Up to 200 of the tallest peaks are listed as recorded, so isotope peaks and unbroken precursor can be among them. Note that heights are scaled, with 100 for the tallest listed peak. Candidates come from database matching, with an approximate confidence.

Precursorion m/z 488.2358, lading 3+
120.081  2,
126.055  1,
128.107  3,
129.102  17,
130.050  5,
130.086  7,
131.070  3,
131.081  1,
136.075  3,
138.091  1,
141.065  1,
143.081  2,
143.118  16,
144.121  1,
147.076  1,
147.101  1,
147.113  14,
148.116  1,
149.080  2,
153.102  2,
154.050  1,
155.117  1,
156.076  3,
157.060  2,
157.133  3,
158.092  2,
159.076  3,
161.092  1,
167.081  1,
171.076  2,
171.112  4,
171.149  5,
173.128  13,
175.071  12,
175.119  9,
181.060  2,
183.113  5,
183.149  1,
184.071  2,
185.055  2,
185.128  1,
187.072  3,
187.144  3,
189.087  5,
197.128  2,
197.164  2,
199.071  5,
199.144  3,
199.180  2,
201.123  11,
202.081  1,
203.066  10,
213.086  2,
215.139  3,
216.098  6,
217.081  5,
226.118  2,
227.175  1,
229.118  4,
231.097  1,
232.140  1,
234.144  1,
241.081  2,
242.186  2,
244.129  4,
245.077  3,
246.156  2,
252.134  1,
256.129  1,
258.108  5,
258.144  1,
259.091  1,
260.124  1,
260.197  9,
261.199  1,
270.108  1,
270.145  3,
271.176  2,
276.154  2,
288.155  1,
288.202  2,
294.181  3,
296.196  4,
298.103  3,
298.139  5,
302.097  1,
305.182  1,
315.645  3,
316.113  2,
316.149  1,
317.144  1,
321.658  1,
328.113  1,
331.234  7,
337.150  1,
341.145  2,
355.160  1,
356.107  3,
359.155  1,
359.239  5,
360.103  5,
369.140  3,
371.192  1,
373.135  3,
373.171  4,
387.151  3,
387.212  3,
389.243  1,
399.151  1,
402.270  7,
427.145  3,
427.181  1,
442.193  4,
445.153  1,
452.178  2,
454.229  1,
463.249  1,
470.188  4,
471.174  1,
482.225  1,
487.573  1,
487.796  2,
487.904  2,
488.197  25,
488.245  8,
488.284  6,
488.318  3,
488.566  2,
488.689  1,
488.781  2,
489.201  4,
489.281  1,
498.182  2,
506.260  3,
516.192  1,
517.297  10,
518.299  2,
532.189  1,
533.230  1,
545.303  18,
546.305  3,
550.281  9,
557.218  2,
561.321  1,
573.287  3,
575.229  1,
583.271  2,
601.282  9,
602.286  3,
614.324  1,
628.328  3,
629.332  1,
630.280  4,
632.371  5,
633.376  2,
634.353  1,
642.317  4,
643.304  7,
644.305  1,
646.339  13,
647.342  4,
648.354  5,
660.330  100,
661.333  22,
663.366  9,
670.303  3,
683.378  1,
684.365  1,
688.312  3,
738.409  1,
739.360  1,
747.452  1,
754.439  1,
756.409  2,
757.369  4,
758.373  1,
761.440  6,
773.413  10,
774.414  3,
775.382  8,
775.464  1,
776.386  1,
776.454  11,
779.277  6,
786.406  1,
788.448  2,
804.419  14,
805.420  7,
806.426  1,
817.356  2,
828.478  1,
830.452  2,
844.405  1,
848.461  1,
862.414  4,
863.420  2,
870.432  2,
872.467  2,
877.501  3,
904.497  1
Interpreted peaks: 147.113 -> y1+; 260.197 -> y2+; 331.234 -> y3+; 402.270 -> y4+; 517.297 -> y5+; 646.339 -> y6+; 775.382 -> y7+; 862.414 -> y8+; 244.129 -> b2+; 373.171 -> b3+; 601.282 -> b5+; 688.312 -> b6+; 817.356 -> b7+; 129.102 -> y1-H2O+; 130.086 -> y1-NH3+; 242.186 -> y2-H2O+; 628.328 -> y6-H2O+; 757.369 -> y7-H2O+; 844.405 -> y8-H2O+; 226.118 -> b2-H2O+; 355.160 -> b3-H2O+; 470.188 -> b4-H2O+; 471.174 -> b4-NH3+; 583.271 -> b5-H2O+; 670.303 -> b6-H2O+; 573.287 -> a5+; 148.116 -> y1+ 13C; 261.199 -> y2+ 13C; 518.299 -> y5+ 13C; 602.286 -> b5+ 13C; 629.332 -> y6-H2O+ 13C; 647.342 -> y6+ 13C; 758.373 -> y7-H2O+ 13C; 776.386 -> y7+ 13C; 863.420 -> y8+ 13C
Proposed peptides: {"KDEDLSEEDAALK": "high"}
Modified residues: none; Chemical formula: C60H99N15O27; Calculated mass: 1461.6835 Da; Bond coverage: 10 of 12; Residues the ladder does not order: K1-D2, D4-L5

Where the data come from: The sample was sourced from Marchantia polymorpha. Proteins were subjected to digestion with trypsin. These are HCD spectra acquired on Orbitrap Exploris 480.